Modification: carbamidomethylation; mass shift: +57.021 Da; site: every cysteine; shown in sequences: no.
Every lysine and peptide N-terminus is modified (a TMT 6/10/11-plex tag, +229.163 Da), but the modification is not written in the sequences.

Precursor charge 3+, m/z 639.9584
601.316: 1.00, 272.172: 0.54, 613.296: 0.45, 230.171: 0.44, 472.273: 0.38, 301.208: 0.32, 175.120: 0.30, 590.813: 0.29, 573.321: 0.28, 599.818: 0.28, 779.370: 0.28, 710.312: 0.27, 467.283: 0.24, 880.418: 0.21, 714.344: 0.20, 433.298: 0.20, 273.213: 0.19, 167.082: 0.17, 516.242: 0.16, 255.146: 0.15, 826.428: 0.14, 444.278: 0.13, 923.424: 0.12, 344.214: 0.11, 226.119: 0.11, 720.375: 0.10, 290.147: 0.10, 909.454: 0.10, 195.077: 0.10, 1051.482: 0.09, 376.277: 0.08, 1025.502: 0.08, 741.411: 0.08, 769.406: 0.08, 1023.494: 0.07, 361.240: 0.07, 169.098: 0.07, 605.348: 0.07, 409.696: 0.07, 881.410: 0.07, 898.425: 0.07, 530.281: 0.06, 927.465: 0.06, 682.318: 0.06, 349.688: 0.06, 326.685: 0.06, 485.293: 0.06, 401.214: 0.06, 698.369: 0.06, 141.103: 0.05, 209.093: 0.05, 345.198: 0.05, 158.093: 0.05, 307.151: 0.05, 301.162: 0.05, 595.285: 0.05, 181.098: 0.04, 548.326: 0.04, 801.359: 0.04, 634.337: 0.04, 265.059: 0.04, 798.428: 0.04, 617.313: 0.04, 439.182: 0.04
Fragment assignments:
141.103 PA-CO internal
158.093 y1-NH3
169.098 PA internal
175.120 y1
226.119 PAG internal
230.171 cleaved tag
265.059 PS[Phospho] internal
290.147 y2
307.151 y5++
344.214 b2
439.182 y7++
444.278 a3
472.273 b3
516.242 y4
573.321 a4
595.285 y5-H2O
601.316 b4
613.296 y5
682.318 y6-H3PO4
698.369 b5
741.411 a6
769.406 b6
779.370 y7-H3PO4
798.428 a7
826.428 b7
923.424 y9-H3PO4
1051.482 y11-H3PO4
Suggested sequence: GGQEPAGAGSPS[Phospho]PPEDR, highly likely, 95%
Elemental formula: C73[13C]4H122N22[15N]O32P
Monoisotopic mass: 1916.8468 Da
Precursor mass error: +3.4 ppm
Matched intensity: 51%
Bond coverage: 11 of 16
Residues whose order the peaks leave open: G1-G2, A8-S10, P11-S12, P14-E15

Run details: This sample is of Mus musculus origin. Conditions of this sample: strain: C57BL/6J; material: pancreatic islets.